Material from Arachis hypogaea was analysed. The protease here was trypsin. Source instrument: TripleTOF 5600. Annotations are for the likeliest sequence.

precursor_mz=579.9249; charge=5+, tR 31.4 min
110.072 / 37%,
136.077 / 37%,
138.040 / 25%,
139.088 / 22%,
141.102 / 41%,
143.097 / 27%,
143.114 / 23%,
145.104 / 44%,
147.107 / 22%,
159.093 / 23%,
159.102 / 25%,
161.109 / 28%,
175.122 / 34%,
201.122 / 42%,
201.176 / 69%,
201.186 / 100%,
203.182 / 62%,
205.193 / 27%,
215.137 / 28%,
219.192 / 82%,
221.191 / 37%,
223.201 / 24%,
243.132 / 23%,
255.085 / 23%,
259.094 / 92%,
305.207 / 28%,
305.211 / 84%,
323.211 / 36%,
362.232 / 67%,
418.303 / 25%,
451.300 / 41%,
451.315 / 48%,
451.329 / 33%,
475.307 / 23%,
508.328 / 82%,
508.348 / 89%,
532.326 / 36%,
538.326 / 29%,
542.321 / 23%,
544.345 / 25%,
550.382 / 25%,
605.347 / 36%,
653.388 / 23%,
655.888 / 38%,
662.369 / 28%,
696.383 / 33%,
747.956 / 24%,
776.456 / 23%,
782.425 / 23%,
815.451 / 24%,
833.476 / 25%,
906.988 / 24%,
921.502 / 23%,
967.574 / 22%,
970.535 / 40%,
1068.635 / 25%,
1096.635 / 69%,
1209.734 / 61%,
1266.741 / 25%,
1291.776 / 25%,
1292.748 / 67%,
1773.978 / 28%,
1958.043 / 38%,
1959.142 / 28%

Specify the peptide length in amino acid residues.
Residues: 18.

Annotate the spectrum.
y1+ 451.315, y2+ 508.348, y6+ 970.535, y7++ 542.321, b4+ 1096.635, b5+ 1209.734, b6++ 655.888, b8++ 747.956, b9++ 776.456, b10++ 833.476, b11++ 906.988, b3-H2O++ 475.307, b6-H2O+ 1292.748, whole tag 305.211

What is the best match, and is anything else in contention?
1. (itraq8)-K(itraq8)TEEITLAGNM(ox)LSFDIGK(itraq8) (confidence 99%)

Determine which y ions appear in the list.
y1, y2, y6 and y7.

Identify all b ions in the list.
b4, b5, b6, b8, b9, b10 and b11.

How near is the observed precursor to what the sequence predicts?
Expected m/z 579.9311; deviation -10.7 ppm.

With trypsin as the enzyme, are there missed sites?
It contains 1, located after K1.